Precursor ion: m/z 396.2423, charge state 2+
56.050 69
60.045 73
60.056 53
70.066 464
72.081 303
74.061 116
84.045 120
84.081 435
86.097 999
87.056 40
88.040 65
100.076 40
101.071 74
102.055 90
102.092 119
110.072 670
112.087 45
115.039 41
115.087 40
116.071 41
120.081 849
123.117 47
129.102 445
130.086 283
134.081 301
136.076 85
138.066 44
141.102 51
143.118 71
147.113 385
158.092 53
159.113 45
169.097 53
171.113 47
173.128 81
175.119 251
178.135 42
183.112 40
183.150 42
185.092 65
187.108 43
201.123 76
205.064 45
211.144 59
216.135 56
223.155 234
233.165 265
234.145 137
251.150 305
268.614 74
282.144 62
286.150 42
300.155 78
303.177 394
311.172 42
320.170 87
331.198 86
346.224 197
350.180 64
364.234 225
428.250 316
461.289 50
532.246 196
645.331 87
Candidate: HLIPPSK (confidence 0.80); HLLPPSK (confidence 0.20)
Observed mass: 790.470 Da
Assignments, taking the likeliest candidate: [(60.045, "immonium S"), (70.066, "immonium P"), (84.081, "immonium K-NH3"), (86.097, "immonium L/I"), (110.072, "immonium H"), (129.102, "y1-H2O"), (130.086, "y1-NH3"), (147.113, "y1"), (183.150, "int(IP-CO)"), (185.092, "int(PS)"), (211.144, "int(IP)"), (216.135, "y2-H2O"), (223.155, "a2"), (234.145, "y2"), (251.150, "b2"), (282.144, "int(PPS)"), (331.198, "y3"), (346.224, "b3-H2O"), (364.234, "b3"), (428.250, "y4"), (461.289, "b4")]

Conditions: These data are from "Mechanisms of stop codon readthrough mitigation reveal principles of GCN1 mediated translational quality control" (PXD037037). Organisms in this study: Caenorhabditis elegans and Homo sapiens. The digest was prepared with trypsin. These are HCD spectra acquired on Q Exactive HF.